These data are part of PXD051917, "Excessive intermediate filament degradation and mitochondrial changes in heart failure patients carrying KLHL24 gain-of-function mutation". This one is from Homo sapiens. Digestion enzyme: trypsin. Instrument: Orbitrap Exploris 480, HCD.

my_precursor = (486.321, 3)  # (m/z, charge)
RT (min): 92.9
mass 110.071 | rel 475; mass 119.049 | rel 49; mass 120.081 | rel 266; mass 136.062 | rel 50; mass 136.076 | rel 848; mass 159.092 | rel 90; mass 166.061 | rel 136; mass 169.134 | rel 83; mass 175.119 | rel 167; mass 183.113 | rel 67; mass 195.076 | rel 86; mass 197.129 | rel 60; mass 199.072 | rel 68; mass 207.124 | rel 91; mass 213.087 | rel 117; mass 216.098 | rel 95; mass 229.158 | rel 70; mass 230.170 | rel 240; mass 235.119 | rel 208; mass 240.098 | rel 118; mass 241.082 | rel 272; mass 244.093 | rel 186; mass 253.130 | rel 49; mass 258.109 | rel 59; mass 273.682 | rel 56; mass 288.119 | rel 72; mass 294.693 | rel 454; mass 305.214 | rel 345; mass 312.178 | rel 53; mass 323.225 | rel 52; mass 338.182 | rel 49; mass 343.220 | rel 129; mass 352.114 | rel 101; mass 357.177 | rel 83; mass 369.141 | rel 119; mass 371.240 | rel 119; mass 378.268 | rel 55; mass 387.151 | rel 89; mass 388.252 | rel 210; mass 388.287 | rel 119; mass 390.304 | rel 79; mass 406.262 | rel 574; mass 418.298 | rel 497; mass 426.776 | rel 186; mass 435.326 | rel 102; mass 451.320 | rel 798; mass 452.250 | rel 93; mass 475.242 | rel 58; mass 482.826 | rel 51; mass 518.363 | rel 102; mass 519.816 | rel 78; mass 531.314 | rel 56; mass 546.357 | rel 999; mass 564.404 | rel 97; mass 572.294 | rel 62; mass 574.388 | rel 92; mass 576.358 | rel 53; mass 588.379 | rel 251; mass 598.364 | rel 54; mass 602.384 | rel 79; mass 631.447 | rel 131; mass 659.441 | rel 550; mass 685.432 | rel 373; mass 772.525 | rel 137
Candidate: [TMTpro]-LQLLPHK[TMTpro], secure, 99%
Modified residues: a TMTpro tag on the N-terminus and a TMTpro tag on K7
Calculated monoisotopic mass: 1455.9423 Da
Intensity explained: 48%
Bond coverage: 6 of 6
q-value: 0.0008
Neutral mass: 1455.941 Da
Stretches of unproven order: none
Matched peaks:
H immonium	110.071
internal PH-CO	207.124
internal PH	235.119
y2(2+)	294.693
whole tag	305.214
y3(2+)	343.220
a1	390.304
b1	418.298
y1	451.320
a2	518.363
b2	546.357
y2	588.379
a3	631.447
b3	659.441
y3	685.432
b4	772.525